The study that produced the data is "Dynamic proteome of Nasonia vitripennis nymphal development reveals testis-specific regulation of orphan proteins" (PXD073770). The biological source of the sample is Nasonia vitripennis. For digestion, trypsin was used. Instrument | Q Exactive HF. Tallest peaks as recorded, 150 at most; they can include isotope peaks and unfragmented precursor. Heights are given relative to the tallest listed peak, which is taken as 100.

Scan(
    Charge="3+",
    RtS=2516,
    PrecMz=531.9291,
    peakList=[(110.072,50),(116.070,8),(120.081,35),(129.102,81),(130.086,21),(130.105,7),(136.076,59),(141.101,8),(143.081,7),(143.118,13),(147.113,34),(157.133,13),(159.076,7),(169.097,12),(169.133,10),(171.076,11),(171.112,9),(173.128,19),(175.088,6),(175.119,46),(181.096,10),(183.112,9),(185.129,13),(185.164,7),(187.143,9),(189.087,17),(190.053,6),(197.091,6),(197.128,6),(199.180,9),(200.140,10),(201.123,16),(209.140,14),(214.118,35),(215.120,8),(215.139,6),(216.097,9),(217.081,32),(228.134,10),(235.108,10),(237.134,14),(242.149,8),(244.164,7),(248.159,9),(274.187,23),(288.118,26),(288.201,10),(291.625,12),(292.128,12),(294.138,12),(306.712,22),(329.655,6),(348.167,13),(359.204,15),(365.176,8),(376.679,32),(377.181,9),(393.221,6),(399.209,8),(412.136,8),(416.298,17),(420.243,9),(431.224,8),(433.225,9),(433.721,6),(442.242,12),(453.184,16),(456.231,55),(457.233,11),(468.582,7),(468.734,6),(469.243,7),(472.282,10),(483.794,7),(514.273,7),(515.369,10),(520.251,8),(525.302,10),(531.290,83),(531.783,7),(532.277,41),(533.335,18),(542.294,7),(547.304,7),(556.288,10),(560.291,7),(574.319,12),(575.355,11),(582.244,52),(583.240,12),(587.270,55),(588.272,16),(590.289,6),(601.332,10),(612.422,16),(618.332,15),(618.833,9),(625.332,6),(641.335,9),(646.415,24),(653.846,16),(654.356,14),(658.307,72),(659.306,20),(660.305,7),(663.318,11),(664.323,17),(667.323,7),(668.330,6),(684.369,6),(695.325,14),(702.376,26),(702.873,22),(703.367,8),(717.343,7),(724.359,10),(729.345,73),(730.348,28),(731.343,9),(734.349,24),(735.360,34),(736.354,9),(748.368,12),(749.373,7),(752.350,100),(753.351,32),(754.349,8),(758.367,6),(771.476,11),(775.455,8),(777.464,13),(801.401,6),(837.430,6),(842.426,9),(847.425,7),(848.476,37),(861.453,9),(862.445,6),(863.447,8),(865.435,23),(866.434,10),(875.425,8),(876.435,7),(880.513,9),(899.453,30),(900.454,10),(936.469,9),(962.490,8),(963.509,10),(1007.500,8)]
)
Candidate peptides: {"HGGC[+57.0215]LGLGLAAMGSHR": "99%"}
Mods: carbamidomethylation on C4; Molecular formula: C65H108N24O19S2; Error: -0.6 ppm; Source protein: 26S proteasome non-ATPase regulatory subunit 1 (100114985, A0A7M7LUF2); Residues: 493-508; Species: Nasonia vitripennis; Measured neutral mass: 1592.765 Da; Order taken from the database: H1-C4, L5-G6, S14-H15
Ions assigned:
y1: 175.119
y3: 399.209
y4: 456.231
y5: 587.270
y5++: 294.138
y6: 658.307
y6++: 329.655
y7: 729.345
y7++: 365.176
y8: 842.426
y9: 899.453
b4: 412.136
b6: 582.244
b6++: 291.625
b7: 695.325
b7++: 348.167
b8: 752.350
b8++: 376.679
b9: 865.435
b9++: 433.225
b10: 936.469
b10++: 468.734
b11: 1007.500
y13-NH3++: 663.318
b9-H2O: 847.425
a8: 724.359
int(GLG): 228.134
int(GLA): 242.149
imm. H: 110.072
b8++ iso1: 377.181
y4 iso1: 457.233
y5 iso1: 588.272
y6 iso1: 659.306
y6 iso2: 660.305
y7 iso1: 730.348
b8 iso1: 753.351
b8 iso2: 754.349
b9 iso1: 866.434
y9 iso1: 900.454
Likely interfering peptide: VTLM[+15.9949]EIPSR/2 at m/z 531.28, with b2 201.123, y3 359.204, y5 601.332, b6 703.367, y6 748.368, y7 861.453, y8 962.490